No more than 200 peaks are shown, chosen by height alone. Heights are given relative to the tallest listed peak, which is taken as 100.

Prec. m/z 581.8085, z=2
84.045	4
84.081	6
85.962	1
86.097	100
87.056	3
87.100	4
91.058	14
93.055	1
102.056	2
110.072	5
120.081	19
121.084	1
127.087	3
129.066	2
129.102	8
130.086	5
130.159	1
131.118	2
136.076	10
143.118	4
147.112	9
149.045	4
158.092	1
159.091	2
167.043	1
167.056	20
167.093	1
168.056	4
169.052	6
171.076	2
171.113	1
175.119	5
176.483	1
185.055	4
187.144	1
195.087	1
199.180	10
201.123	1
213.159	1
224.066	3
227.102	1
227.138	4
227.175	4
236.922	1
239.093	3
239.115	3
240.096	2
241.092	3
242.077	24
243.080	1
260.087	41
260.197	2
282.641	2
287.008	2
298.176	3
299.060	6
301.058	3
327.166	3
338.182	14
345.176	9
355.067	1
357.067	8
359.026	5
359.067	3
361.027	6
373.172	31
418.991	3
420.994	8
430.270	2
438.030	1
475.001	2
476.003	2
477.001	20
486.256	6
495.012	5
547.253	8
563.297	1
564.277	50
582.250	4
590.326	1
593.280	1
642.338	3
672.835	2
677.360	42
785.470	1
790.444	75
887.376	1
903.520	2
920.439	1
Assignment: [+27.9949]-SSGIILPEYR
Posterior probability: 85%
Elemental formula: C52H83N13O17 | Bonds covered: 6 of 9 | Neutral mass: 1161.602 Da | Order not shown by the fragments: S1-G3, P7-E8
Explained peaks:
imm L/I	86.097
y6	790.444
y4	564.277
y5	677.360
b3	260.087
b4	373.172
b3-18	242.077
y2	338.182
int II-28	199.180
imm Y	136.076
a4	345.176
y4-17	547.253
b5	486.256
y1	175.119
imm L/I 13C	87.100
imm E-18	84.045
b2-18	185.055
int GI-28	143.118
int II	227.175
imm E	102.056
int PE	227.102
y1-17	158.092
int GI	171.113
b3-18 13C	243.080

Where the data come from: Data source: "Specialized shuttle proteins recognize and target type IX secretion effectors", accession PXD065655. Source organism: Flavobacterium johnsoniae. The sample: strain: CJ1827 (streptomycin-resistant derivative of ATCC 17061); material: cell lysate; medium: Casitone Yeast Extract (CYE); extract: anti-GFP co-immunoprecipitation after DSSO cross-linking. The protease here was trypsin. Data were collected on Q Exactive Plus. Charge deconvolution was applied to those fragments whose charge was readable.